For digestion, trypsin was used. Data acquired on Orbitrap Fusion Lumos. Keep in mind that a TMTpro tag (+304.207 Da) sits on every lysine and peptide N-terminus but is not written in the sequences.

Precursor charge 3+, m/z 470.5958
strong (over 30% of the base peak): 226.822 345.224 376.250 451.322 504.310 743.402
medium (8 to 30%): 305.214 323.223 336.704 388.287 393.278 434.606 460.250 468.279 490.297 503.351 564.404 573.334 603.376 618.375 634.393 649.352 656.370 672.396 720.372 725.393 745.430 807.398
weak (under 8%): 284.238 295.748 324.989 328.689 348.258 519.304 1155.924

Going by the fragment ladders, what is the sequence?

Given a precursor m/z of 470.5958 and a charge of 3+, the neutral mass equals 1408.766 Da.

From a start of water plus a proton (19.018), the y ions read from the C-terminal end:
y? 345.224: +326.206 = residues left unassigned
y? 460.250: +115.026 = D
y? 573.334: +113.084 = L/I
y? 720.372: +147.038 = M(+15.99)
y? 807.398: +87.026 = S
Subtract the last y ion from the whole peptide (MH+): 602.37 = residues left unassigned

b ions in order from the N-terminus, measured from a proton (1.007):
b1 376.250: +375.243 = A with the terminal +304.21
b2 504.310: +128.060 = Q
b3 603.376: +99.066 = V

Partial sequence: AQVSM(+15.99)LD[326.206 Da]. I and L are not distinguished.

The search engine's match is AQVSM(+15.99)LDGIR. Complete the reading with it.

GIR accounts for the 326.206 gap (calc. 326.207).
Whole peptide: calculated 1408.767 Da, measured 1408.766.

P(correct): 0.99
Fragment assignments:
y(3)+ 345.224
y(4)+ 460.250
y(5)+ 573.334
y(6)+ 720.372
y(7)+ 807.398
b(1)+ 376.250
b(2)+ 504.310
b(3)+ 603.376
y(6)-CH4SO+ 656.370
y(7)-CH4SO+ 743.402
b(4)-H2O+ 672.396
a(1)+ 348.258
tag ion 305.214